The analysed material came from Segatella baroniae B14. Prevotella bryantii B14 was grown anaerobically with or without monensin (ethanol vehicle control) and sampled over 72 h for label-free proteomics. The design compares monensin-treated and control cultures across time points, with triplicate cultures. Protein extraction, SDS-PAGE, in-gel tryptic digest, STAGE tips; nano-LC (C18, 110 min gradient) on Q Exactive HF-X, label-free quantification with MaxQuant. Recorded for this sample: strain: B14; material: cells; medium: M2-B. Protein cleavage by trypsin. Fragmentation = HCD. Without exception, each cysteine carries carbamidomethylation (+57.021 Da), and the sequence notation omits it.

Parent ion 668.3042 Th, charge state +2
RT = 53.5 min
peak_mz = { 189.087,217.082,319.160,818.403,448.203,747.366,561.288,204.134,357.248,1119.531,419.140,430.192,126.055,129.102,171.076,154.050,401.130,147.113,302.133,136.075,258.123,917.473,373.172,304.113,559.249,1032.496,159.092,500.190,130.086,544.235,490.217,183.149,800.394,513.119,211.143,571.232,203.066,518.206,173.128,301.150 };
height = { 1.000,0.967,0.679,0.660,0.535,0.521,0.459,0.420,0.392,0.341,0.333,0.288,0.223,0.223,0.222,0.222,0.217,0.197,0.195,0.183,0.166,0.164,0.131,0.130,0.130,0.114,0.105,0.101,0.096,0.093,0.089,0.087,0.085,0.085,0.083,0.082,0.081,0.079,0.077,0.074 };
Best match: SESDVAWIEN(deam)GK
How sure: 99%
Could also be: none found
Formula: C57H86N14O23 | Theoretical neutral mass: 1334.5990 Da | Mass error: -3.9 ppm | Intensity explained: 82% | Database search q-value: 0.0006 | Protein's organism: Segatella baroniae | Neutral mass: 1334.594 Da | Order not fixed by the main ion series: S1-E2
Matched peaks: {"129.102": "y1-H2O", "130.086": "y1-NH3", "147.113": "y1", "159.092": "imm W", "189.087": "a2", "203.066": "int(SD)", "204.134": "y2", "217.082": "b2", "258.123": "int(AW)", "301.150": "y3-H2O", "302.133": "y3-NH3", "304.113": "b3", "319.160": "y3", "373.172": "int(SDVA)", "401.130": "b4-H2O", "419.140": "b4", "430.192": "y4-H2O", "448.203": "y4", "490.217": "a5", "518.206": "b5", "561.288": "y5", "571.232": "b6-H2O", "747.366": "y6", "800.394": "y7-H2O", "818.403": "y7", "917.473": "y8", "1032.496": "y9", "1119.531": "y10"}